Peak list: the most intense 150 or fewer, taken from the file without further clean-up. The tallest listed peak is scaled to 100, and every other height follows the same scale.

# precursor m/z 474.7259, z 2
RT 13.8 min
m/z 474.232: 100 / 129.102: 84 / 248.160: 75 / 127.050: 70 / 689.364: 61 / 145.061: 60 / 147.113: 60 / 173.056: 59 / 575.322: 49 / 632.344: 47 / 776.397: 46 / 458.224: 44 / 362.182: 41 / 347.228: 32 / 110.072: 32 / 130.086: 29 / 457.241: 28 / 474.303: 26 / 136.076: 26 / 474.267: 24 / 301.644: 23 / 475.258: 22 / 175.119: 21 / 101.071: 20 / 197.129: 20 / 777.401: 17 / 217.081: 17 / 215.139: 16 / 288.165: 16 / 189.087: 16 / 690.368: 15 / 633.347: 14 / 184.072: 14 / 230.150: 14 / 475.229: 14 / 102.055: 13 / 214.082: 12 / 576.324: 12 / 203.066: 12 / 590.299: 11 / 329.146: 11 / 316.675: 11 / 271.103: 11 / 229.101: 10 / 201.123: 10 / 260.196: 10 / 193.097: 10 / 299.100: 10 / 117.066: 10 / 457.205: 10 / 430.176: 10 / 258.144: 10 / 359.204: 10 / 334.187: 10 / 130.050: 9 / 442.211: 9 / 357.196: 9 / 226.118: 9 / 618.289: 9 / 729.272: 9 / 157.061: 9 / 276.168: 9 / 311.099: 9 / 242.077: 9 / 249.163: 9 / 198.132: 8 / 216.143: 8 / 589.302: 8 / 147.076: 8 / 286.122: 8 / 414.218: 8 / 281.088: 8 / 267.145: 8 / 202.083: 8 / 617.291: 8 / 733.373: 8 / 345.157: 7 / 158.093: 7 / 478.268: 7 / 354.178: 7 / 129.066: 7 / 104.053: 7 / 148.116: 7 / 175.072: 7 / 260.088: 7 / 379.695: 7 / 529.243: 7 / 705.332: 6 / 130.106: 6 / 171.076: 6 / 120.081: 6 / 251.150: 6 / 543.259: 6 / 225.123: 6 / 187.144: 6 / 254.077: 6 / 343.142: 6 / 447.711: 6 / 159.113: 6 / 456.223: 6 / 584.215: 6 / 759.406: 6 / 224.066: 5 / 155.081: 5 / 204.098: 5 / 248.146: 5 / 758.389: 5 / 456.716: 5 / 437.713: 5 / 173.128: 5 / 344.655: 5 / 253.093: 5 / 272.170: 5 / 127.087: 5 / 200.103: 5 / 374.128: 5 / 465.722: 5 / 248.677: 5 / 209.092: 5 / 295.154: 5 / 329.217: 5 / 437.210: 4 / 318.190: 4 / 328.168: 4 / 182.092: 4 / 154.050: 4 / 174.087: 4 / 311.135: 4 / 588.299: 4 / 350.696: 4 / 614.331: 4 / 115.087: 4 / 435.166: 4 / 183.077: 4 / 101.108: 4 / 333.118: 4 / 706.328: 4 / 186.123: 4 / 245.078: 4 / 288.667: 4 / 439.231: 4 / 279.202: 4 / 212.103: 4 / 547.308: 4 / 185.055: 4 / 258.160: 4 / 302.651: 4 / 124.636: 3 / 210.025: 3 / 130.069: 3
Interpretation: GDSGGPMVTK
Match probability: 99%
Theoretical neutral mass: 947.4382 Da
Mass error: -1.0 ppm
Bonds covered: 8 of 9
Specificity: one end was not made by the enzyme
Residues whose order the peaks leave open: G1-D2
Ions assigned:
101.108	imm. K
104.053	imm. M
129.102	y(1)-H2O
130.086	y(1)-NH3
145.061	a(2)
147.113	y(1)
148.116	y(1) 13C
173.056	b(2)
184.072	int SGG-H2O
202.083	int SGG
212.103	int GGP
230.150	y(2)-H2O
242.077	b(3)-H2O
248.160	y(2)
249.163	y(2) 13C
260.088	b(3)
286.122	int GPM
288.165	y(5)(2+)
288.667	y(5)(2+) 13C
299.100	b(4)-H2O
316.675	y(6)(2+)
328.168	int PMV
329.217	y(3)-H2O
343.142	int GGPM
347.228	y(3)
374.128	b(5)
379.695	y(8)-H2O(2+)
437.210	y(9)-H2O(2+)
465.722	p-H2O(2+)
478.268	y(4)
575.322	y(5)
576.324	y(5) 13C
584.215	b(7)-H2O
614.331	y(6)-H2O
632.344	y(6)
633.347	y(6) 13C
689.364	y(7)
690.368	y(7) 13C
758.389	y(8)-H2O
776.397	y(8)
777.401	y(8) 13C

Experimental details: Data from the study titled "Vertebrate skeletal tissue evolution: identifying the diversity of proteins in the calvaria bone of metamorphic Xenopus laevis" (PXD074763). The analysed material came from Xenopus laevis. Conditions of this sample: material: calvaria bone (frontoparietal); time: stage NF60 (metamorphic tadpole). Cleavage enzyme: trypsin. The measurements used Q Exactive HF-X as the mass spectrometer and HCD for fragmentation.